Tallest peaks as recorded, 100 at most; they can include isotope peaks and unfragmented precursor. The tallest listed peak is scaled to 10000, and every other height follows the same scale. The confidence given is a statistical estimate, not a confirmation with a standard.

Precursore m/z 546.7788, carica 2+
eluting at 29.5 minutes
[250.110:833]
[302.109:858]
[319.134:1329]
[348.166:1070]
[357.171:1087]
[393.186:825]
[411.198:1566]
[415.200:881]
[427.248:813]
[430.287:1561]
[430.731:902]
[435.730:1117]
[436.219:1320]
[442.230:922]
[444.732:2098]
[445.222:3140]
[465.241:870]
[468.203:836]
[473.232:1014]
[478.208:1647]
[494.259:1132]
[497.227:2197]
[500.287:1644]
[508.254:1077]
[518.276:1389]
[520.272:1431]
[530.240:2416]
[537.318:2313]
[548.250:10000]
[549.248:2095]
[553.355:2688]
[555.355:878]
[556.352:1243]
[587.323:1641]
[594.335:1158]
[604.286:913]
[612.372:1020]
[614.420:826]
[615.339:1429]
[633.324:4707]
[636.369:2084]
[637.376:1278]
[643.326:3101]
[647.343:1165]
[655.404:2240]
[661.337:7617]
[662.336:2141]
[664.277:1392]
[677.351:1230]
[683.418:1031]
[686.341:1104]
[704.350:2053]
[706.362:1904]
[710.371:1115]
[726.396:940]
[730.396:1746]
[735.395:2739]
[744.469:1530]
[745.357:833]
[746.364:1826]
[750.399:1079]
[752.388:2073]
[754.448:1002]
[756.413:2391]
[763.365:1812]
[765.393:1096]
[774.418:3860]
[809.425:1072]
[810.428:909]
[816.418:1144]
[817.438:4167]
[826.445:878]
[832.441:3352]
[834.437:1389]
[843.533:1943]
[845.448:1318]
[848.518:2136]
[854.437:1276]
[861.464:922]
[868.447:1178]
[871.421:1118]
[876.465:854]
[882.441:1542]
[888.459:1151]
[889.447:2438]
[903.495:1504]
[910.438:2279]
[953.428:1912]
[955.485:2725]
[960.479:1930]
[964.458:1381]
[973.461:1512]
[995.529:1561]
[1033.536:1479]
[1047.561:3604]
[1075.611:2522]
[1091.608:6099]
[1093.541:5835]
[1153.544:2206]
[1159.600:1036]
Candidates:
#1 HTATHLLNW (high)
Mods: none
Theoretical neutral mass: 1091.5512 Da
Mass error: -7.5 ppm
Matched intensity: 21%
Cleavages seen: 6 of 8
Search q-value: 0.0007
Protein match: Alanine--tRNA ligase, mitochondrial (AARS2, Q5JTZ9)
Order taken from the database: A3-T4, H5-L6
Fragment assignments:
302.109  y2-17
319.134  y2
393.186  b4-18
411.198  b4
415.200  y3-17
435.730  b8-18^2
436.219  b8-17^2
444.732  b8^2
530.240  b5-18
643.326  b6-18
661.337  b6
662.336  b6 iso1
756.413  b7-18
765.393  y6-18
774.418  b7
854.437  y7
871.421  b8-17
888.459  b8
955.485  y8

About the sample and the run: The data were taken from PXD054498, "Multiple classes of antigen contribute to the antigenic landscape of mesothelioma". The specimen is from Homo sapiens. Experimental condition: material: pleural effusion cells; clinical group: epithelioid malignant pleural mesothelioma; extract: HLA class I peptides (W6/32 immunoprecipitation). Was there a digestion step? No, the peptides were measured without protease treatment. The instrument used was Bruker Daltonics timsTOF series.